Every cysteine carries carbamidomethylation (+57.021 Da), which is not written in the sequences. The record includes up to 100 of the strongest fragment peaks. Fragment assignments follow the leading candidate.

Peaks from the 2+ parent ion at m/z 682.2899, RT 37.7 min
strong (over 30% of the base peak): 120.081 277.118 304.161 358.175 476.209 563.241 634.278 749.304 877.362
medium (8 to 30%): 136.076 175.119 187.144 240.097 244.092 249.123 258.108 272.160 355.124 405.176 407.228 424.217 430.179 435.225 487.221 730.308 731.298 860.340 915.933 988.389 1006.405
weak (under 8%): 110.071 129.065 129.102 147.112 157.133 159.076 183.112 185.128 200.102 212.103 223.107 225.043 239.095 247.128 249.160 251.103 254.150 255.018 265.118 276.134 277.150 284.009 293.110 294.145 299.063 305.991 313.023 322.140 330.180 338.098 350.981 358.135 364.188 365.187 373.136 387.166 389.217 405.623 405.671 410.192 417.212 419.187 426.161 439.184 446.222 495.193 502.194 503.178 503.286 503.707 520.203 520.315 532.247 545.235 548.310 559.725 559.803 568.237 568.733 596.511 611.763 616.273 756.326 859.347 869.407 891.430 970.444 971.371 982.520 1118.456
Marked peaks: y1+ +R (175.119), y2+ +E (304.161), y3+ +D (419.187), y4+ +G (476.209), y5+ +S (563.241), y6+ +A (634.278), y7+ +D (749.304), y8+ +Q (877.362), y8++ (439.184), y9+ +E (1006.405), y9++ (503.707), b3+ +(-17.03)-QVF (358.175), b4+ +E (487.221), b6+ +QD (730.308), y5-H2O+ (545.235), y6-H2O+ (616.273), y7-H2O+ (731.298), y8-H2O+ (859.347), y8-NH3+ (860.340), y8-H2O++ (430.179), y9-H2O+ (988.389), y9-NH3++ (495.193), y10-H2O++ (568.237), y10-NH3++ (568.733), a2+ (183.112), a3+ (330.180), internal AS (159.076), internal EQ-H2O (240.097), internal QD (244.092), internal FE-CO (249.123), internal EQ (258.108), internal FE (277.118), internal EQD-H2O (355.124), internal EQD (373.136), internal FEQ-H2O (387.166), internal FEQ (405.176), internal FEQD (520.203), imm(F) (120.081)
Plausible peptides:
1. (-17.03)-QVFEQDASGDER [confident]
Theoretical neutral mass: 1362.5688 Da; Precursor mass error: -2.6 ppm; Explained intensity: 77%; Source protein: Dedicator of cytokinesis protein 6 (DOCK6, Q96HP0); Protein's organism: Homo sapiens; Measured neutral mass: 1362.565 Da; Order taken from the database: Q1-F3

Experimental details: The sample was prepared from Homo sapiens. The proteins were cleaved with trypsin. Fragmented by HCD.